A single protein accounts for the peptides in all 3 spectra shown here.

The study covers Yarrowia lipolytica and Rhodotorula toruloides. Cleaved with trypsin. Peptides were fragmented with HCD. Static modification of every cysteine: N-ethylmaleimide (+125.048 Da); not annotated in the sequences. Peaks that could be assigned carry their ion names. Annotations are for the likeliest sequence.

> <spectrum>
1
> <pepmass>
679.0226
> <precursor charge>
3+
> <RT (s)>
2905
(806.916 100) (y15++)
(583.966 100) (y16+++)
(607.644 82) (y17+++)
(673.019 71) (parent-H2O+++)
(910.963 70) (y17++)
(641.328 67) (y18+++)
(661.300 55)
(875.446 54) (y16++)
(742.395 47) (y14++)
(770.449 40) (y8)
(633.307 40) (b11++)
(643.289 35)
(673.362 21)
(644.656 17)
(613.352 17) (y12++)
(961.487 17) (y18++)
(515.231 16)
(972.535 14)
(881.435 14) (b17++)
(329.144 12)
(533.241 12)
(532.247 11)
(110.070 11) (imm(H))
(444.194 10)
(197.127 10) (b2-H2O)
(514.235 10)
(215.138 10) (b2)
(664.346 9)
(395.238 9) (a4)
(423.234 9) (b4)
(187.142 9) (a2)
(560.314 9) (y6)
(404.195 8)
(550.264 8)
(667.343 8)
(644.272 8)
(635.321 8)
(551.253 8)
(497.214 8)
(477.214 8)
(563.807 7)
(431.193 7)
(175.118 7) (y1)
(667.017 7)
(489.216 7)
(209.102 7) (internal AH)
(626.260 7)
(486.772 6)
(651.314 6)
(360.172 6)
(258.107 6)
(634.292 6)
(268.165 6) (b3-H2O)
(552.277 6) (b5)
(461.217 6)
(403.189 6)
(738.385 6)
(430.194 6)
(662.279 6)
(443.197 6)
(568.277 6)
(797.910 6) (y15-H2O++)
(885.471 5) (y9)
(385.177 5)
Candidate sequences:
1. LTAHEEEALRDPLGTGAVR [0.99]

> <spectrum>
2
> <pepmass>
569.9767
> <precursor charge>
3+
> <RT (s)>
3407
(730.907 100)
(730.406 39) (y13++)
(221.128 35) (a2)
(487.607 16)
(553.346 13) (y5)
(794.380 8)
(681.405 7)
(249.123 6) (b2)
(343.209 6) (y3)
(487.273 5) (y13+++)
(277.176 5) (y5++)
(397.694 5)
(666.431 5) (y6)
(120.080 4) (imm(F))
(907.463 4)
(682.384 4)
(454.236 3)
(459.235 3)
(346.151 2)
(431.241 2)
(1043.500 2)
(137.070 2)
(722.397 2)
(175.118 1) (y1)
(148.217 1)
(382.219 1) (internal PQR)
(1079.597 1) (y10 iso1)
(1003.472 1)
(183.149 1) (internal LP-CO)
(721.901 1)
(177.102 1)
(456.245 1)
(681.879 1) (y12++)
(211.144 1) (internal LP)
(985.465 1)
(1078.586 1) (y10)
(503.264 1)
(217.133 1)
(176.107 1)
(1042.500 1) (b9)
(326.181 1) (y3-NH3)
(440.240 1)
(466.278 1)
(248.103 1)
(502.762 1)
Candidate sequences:
1. TFPQRPEADLPLPAR [0.99]

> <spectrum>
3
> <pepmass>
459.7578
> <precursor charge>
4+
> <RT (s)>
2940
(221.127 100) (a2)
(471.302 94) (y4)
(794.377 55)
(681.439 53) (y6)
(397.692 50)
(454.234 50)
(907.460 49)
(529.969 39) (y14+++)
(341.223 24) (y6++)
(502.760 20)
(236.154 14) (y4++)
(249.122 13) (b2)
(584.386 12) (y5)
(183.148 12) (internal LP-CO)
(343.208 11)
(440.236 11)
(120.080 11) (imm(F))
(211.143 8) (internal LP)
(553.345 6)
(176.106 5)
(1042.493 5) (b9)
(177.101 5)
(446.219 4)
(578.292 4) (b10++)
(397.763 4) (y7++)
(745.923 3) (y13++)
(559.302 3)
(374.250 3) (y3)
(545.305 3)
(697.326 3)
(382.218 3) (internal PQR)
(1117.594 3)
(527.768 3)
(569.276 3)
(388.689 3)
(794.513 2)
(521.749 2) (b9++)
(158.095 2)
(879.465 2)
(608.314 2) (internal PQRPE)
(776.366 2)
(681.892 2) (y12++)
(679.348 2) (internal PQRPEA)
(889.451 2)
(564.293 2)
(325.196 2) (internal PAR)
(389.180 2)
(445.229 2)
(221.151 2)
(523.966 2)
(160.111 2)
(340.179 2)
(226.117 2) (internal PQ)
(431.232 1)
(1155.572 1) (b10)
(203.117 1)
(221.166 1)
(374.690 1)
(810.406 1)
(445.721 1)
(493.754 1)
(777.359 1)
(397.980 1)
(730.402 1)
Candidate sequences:
1. TFPQRPEADLPLPARK [0.99]

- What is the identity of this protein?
  Small ribosomal subunit protein mS23 (FGENESH: predicted gene_2.537, A0A0K3CA25, Rhodotorula toruloides).

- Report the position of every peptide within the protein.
  TFPQRPEADLPLPAR (46-60), TFPQRPEADLPLPARK (46-61), LTAHEEEALRDPLGTGAVR (85-103).

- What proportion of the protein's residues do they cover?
  35 of 338 residues covered (10%).